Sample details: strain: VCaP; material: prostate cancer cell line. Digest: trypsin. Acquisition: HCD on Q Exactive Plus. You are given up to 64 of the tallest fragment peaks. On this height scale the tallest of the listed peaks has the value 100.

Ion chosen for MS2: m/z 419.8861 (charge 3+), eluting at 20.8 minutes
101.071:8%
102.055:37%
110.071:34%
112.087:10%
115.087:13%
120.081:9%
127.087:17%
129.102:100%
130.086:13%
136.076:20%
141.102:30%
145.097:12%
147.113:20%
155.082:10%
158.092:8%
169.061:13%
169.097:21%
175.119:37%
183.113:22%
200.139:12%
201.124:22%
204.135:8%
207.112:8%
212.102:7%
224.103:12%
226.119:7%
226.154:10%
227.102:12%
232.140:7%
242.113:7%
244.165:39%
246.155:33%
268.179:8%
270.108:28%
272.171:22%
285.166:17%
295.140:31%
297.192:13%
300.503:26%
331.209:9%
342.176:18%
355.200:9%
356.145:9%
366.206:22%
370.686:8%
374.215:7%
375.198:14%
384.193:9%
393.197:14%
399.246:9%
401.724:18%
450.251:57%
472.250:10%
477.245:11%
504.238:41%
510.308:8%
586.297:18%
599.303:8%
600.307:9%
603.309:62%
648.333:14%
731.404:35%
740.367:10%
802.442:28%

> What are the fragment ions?
m/z 102.055: a1
m/z 112.087: Imm-R-17
m/z 158.092: y1-17
m/z 169.061: b2-18
m/z 175.119: y1
m/z 246.155: y2
m/z 270.108: b3-18
m/z 297.192: internal PAK
m/z 366.206: y6(2+)
m/z 375.198: y3
m/z 401.724: y7(2+)
m/z 450.251: y8(2+)
m/z 504.238: y4
m/z 603.309: y5
m/z 731.404: y6
m/z 802.442: y7

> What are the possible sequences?
EGTAPAKVEEAR, near certain

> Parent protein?
T-box transcription factor TBX3 (TBX3, O15119), residues 460 to 471.

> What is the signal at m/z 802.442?
The ion observed at m/z 802.442 is y7. It represents the last 7 residues (AKVEEAR), charge 1+.